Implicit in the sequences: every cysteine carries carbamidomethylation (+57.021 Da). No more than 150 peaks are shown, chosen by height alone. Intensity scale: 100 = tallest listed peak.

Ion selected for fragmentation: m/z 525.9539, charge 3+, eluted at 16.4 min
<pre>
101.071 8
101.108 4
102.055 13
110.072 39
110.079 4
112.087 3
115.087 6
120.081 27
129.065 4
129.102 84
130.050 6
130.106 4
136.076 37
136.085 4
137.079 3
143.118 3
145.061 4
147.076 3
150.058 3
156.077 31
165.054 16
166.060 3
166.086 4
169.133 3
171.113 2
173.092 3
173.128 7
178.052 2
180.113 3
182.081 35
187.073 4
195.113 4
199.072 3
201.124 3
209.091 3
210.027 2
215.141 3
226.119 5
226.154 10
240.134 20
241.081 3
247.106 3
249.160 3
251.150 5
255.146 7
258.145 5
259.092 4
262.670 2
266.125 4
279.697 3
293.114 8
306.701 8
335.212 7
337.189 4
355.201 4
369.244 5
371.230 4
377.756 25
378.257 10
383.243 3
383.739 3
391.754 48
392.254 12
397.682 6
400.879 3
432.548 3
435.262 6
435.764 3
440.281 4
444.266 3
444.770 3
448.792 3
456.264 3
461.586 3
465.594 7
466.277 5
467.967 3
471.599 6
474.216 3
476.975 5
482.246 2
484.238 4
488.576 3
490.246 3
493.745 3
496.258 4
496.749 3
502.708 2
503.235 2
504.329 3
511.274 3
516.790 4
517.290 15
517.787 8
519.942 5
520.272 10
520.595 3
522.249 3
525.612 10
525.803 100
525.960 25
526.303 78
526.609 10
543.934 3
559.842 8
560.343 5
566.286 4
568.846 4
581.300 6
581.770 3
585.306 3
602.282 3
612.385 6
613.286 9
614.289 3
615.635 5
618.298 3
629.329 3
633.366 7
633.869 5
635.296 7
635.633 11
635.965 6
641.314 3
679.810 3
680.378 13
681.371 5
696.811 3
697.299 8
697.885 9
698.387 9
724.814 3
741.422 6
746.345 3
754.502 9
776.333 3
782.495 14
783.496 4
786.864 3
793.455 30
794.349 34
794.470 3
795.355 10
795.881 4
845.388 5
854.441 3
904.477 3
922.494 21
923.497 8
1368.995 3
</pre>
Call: RKKQAGIPKEEEY [confident, 98%]
Molecular formula: C69H114N20O22
Precursor error: -1.1 ppm
Cleavages seen: 8 of 12
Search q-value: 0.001
Protein match: Trafficking protein particle complex subunit 1 (TRAPPC1, Q9Y5R8)
Position in protein: 23-35
Organism: Homo sapiens
Observed mass: 1574.840 Da
Peptide ends: one end was not made by the enzyme
Assigned peaks:
391.754: b7++
136.076: imm(Y)
182.081: y1
794.349: y6
782.495: b7
102.055: imm(E)
392.254: b7++ iso1
795.355: y6 iso1
520.272: p-NH3+++
698.387: b12++ iso1
754.502: a7
697.885: b12++
306.701: b5++
293.114: y2-H2O
697.299: y5
101.071: imm(Q)
559.842: b10-H2O++
335.212: b6++
633.366: b11++
397.682: y6++
612.385: b5
519.942: p-H2O+++
633.869: b11++ iso1
560.343: b10-H2O++ iso1
568.846: b10++
783.496: b7 iso1
440.281: b8++
484.238: internal PKEE
101.108: imm(K)
137.079: imm(Y) iso1
474.216: y8-NH3++
776.333: y6-H2O
383.243: b7-NH3++
112.087: imm(R-NH3)
504.329: b9++
262.670: b4-NH3++

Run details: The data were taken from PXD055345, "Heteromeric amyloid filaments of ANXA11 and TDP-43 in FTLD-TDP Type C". The sample under study is from Homo sapiens. Conditions of this sample: material: prefrontal cortex, sarkosyl-insoluble filament extract; clinical group: FTLD-TDP type C; extract: sarkosyl-insoluble, chymotrypsin digest; fraction: 1. enzyme=chymotrypsin. The peptide ions were fragmented by HCD; the mass spectrometer was Q Exactive Plus.